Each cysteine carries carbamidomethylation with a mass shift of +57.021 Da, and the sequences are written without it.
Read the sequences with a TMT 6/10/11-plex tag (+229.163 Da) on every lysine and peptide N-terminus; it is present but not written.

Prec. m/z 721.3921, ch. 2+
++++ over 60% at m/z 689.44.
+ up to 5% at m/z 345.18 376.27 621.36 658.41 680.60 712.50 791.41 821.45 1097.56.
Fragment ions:
ion	m/z
y1 +K	376.27
y5	821.45
y7 +FE	1097.56
b1 +D	345.18
b3 +FE	621.36
b5 +VA	791.41
precursor-H2O^2	712.50
Match: DFEVAM(+15.99)QK
Confidence in the match: 0.90
Calculated monoisotopic mass: 1440.7688 Da; Share of listed intensity explained: 12%; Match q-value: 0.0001; Protein's organism: Homo sapiens; Neutral mass: 1440.770 Da; Order not shown by the fragments: F2-E3, V4-A5, M6-Q7

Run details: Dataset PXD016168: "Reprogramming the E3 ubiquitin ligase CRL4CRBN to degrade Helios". organism=Homo sapiens. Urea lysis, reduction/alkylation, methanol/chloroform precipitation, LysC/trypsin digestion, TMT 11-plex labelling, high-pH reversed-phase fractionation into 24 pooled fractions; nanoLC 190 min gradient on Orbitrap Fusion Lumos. Sample conditions: run type: fraction series; strain: Jurkat; material: cells; health: T-cell acute lymphoblastic leukemia cell line; time: 4 hours; tmt channels: vehicle (DMSO) x3, ALV1 1 µM, ALV2 1 µM; fraction: 6. Enzyme: trypsin. The instrument was Orbitrap Fusion Lumos, and the fragmentation method was CID. Expect fragment mass errors of up to 0.5 m/z.